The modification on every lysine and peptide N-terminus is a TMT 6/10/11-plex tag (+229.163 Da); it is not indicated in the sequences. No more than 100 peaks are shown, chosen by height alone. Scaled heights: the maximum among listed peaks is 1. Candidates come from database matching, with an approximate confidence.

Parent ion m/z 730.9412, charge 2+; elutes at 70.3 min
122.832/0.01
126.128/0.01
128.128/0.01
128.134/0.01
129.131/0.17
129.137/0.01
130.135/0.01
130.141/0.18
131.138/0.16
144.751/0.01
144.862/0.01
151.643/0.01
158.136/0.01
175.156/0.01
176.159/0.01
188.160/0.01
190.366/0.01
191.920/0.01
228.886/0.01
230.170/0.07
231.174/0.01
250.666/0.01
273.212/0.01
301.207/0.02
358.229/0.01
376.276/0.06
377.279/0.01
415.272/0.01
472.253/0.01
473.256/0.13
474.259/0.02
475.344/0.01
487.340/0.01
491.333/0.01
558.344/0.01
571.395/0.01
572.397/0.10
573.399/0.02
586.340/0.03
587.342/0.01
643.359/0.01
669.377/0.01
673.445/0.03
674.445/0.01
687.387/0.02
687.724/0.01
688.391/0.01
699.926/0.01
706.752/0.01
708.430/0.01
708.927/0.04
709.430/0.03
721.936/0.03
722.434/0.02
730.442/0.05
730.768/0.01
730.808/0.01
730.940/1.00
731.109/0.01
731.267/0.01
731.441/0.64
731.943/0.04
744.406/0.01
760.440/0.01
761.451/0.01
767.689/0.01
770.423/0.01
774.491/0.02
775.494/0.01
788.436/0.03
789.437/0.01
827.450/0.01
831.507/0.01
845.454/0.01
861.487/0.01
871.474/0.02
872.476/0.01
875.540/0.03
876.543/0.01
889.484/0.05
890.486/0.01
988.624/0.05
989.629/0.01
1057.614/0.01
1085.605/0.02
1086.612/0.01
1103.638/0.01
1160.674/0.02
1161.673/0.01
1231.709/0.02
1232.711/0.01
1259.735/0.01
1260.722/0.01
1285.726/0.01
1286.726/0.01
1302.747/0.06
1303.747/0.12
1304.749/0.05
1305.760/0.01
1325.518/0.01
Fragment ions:
* 126.128 = reporter ion
* 128.128 = reporter ion
* 128.134 = reporter ion
* 129.131 = reporter ion
* 129.137 = reporter ion
* 130.135 = reporter ion
* 130.141 = reporter ion
* 131.138 = reporter ion
* 230.170 = whole tag
* 231.174 = whole tag M+1
* 273.212 = a(1)
* 301.207 = b(1)
* 358.229 = b(2)
* 376.276 = y(1)
* 377.279 = y(1) M+1
* 473.256 = b(3)
* 474.259 = b(3) M+1
* 475.344 = y(2)
* 558.344 = a(4)
* 572.397 = y(3)
* 573.399 = y(3) M+1
* 586.340 = b(4)
* 587.342 = b(4) M+1
* 669.377 = b(5)-H2O
* 673.445 = y(4)
* 674.445 = y(4) M+1
* 687.387 = b(5)
* 688.391 = b(5) M+1
* 721.936 = parent-H2O^2
* 722.434 = parent-H2O^2 M+1
* 730.940 = parent^2
* 731.441 = parent^2 M+1
* 731.943 = parent^2 M+2
* 760.440 = a(6)
* 770.423 = b(6)-H2O
* 774.491 = y(5)
* 775.494 = y(5) M+1
* 788.436 = b(6)
* 789.437 = b(6) M+1
* 861.487 = a(7)
* 871.474 = b(7)-H2O
* 872.476 = b(7)-H2O M+1
* 875.540 = y(6)
* 876.543 = y(6) M+1
* 889.484 = b(7)
* 890.486 = b(7) M+1
* 988.624 = y(7)
* 989.629 = y(7) M+1
* 1057.614 = a(9)
* 1085.605 = b(9)
* 1086.612 = b(9) M+1
* 1160.674 = y(9)
* 1161.673 = y(9) M+1
Top hit: AGDITTTPVK
Posterior probability: 99%
Mods: only the fixed ones; Formula: C59[13C]8H115N13[15N]2O20; Calculated monoisotopic mass: 1459.8652 Da; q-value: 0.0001; Taxon: Lacticaseibacillus rhamnosus; Neutral mass: 1459.868 Da

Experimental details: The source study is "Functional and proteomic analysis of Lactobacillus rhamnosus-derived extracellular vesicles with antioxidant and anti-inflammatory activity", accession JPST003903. The sample analysed here came from Lacticaseibacillus rhamnosus. Recorded for this sample: strain: BS-Pro-8 (KCTC 15876BP); material: bacterial vesicles (extracellular vesicles and cell-derived vesicles, pooled); method: TMT 6-plex, nano-LC C18, Orbitrap Exploris 480; tmt channels: extracellular vesicles and cell-derived vesicles. The proteins were cleaved with trypsin. Fragmented by HCD.